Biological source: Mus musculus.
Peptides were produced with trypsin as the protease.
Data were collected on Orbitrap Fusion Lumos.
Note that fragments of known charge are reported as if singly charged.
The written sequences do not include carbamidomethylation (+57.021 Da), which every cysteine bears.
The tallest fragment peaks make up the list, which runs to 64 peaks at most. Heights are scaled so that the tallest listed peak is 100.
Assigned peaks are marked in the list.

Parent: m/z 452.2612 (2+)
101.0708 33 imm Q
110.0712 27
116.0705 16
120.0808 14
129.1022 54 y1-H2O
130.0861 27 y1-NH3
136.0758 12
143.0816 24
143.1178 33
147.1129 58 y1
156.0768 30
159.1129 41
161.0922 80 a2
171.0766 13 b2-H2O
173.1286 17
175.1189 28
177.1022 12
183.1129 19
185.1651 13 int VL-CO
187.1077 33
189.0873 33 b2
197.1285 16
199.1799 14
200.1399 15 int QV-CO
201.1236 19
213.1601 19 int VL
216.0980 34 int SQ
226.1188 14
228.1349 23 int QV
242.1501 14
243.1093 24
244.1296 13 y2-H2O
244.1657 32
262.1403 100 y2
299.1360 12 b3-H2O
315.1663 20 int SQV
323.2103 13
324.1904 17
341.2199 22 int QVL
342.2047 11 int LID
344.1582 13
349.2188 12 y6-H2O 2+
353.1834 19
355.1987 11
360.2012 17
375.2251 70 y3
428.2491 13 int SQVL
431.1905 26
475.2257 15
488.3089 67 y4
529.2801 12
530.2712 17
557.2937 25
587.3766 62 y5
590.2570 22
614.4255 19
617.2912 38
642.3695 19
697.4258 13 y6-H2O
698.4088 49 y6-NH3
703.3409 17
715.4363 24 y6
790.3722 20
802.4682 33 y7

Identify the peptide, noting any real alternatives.
TSQVLIDK
Probability: 99%